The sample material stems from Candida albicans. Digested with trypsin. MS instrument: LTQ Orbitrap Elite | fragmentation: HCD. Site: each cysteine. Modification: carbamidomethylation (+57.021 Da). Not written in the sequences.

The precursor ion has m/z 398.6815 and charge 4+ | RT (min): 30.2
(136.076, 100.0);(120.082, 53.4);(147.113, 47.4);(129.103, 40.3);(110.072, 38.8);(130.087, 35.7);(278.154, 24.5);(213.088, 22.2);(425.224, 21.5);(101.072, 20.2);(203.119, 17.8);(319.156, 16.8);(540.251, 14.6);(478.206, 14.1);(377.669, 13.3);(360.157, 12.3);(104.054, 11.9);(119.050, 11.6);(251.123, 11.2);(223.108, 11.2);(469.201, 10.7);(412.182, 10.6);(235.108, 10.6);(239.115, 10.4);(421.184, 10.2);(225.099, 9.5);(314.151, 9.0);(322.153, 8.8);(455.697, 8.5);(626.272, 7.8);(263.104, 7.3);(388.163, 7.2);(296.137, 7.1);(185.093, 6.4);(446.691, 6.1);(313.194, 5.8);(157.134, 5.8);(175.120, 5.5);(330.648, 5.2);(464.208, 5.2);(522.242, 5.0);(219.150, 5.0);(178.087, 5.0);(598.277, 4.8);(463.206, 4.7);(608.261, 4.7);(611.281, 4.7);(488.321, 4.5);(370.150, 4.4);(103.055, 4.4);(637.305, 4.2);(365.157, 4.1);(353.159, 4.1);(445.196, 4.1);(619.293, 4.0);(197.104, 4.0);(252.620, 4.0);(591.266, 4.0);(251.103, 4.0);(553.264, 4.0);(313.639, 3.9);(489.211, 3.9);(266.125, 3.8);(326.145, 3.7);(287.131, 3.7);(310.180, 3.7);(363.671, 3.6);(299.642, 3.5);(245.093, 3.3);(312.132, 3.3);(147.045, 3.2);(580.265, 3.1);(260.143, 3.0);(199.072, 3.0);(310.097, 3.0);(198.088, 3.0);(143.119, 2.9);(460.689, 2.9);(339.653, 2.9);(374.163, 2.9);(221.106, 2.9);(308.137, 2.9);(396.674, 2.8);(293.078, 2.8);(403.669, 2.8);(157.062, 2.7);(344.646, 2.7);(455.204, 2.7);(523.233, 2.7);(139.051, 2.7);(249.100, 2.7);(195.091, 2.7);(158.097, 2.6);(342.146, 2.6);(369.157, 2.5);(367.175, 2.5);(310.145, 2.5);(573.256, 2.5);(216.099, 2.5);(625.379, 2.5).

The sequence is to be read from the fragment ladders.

The precursor at m/z 398.6815 with charge 4+ has a neutral mass of 1590.697 Da.

y ions in order from the C-terminus, measured from water plus a proton (19.018):
y1 147.113: +128.095 = K
y2 278.154: +131.041 = M
y3 425.224: +147.070 = F
y4 540.251: +115.027 = D
y5 637.305: +97.054 = P
From: last y ion; to: whole peptide (MH+); difference: 954.40 = a gap, not read here

b series | from N-terminus | start H+ (1.007):
b2 251.103: +250.096 = possibly S + Y (order not shown)
b3 388.163: +137.060 = H
b4 489.211: +101.048 = T
b5 626.272: +137.061 = H

Joining the ladders at b 626.272 and y 637.305: 329.13 = a gap, not read here

Reading, N- to C-terminus: [250.096 Da]HTH[329.13 Da]PDFMK (unresolved stretches are given as masses).

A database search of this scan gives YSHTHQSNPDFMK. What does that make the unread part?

YS accounts for the 250.096 gap (calc. 250.095).
QSN accounts for the 329.13 gap (calc. 329.134).
The whole peptide comes to 1590.689 Da, against 1590.697 measured.

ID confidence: 99%
Peak labels:
101.072  imm. Q
104.054  imm. M
110.072  imm. H
120.082  imm. F
129.103  y_1-18
130.087  y_1-17
136.076  imm. Y
147.113  y_1
185.093  int. PD-28
197.104  int. SH-28
198.088  int. QS-18
213.088  int. PD
216.099  int. QS
221.106  int. HT-18
223.108  a_2
225.099  int. SH
235.108  int. DF-28
239.115  int. HT
251.103  b_2
260.143  y_2-18
263.104  int. DF
266.125  int. HQ
278.154  y_2
308.137  int. SHT-18
313.639  b_5^2
319.156  y_5^2
326.145  int. SHT
353.159  int. HQS
360.157  int. PDF
367.175  y_6-18^2
369.157  b_6-17^2
370.150  b_3-18
377.669  b_6^2
388.163  b_3
412.182  b_7-18^2
421.184  b_7^2
425.224  y_3
463.206  int. SHTH
469.201  b_8-18^2
478.206  b_8^2
489.211  b_4
522.242  y_4-18
540.251  y_4
598.277  a_5
608.261  b_5-18
619.293  y_5-18
626.272  b_5
637.305  y_5